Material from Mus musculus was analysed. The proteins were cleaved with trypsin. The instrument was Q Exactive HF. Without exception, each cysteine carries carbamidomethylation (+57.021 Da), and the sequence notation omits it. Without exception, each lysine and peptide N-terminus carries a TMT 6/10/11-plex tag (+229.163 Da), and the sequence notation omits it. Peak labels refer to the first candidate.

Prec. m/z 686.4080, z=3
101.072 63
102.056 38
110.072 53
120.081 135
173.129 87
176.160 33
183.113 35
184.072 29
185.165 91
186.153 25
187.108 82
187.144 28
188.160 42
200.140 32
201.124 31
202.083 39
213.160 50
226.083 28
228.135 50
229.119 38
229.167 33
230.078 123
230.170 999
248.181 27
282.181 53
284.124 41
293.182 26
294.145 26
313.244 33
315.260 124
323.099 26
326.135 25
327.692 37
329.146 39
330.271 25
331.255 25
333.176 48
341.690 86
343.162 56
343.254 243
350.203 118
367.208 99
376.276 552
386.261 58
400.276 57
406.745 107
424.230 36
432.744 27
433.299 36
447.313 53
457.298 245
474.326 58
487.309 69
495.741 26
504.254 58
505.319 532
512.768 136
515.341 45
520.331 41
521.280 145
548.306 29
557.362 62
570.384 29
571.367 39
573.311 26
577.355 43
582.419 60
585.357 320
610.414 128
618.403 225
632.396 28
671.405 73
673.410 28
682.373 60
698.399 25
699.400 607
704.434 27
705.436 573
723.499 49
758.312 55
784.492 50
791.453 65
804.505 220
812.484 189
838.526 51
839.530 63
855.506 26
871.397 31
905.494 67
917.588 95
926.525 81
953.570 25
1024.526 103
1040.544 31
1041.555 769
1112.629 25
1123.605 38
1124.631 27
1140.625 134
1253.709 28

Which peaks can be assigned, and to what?
whole tag 230.170, b7 1041.555, b4 699.400, y4 705.436, y1 376.276, y2 505.319, b3 585.357, b2 457.298, b1 343.254, y3 618.403, y5 804.505, b5 812.484, b8 1140.625, a1 315.260, int(ND) 230.078, b7-NH3 1024.526, y6 917.588, int(VL-CO) 185.165, int(SL-CO) 173.129, int(VS) 187.108, b6 926.525, a4 671.405, y2-H2O 487.309, Q immonium 101.072, a3 557.362, b4-NH3 682.373, int(LND) 343.162, int(VL) 213.160, int(NL) 228.135, a5 784.492, int(NDV) 329.146, int(ND-CO) 202.083, E immonium 102.056, b8-NH3 1123.605, int(SL-H2O) 183.113, int(NL-CO) 200.140, int(SL) 201.124, b9 1253.709, a8 1112.629

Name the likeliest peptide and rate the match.
LNQNLNDVLVSLEK (very strong, 99%)

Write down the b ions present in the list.
b1, b2, b3, b4, b5, b6, b7, b8 and b9.

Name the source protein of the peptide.
Myc box-dependent-interacting protein 1 (Bin1, O08539), residues 259 to 272.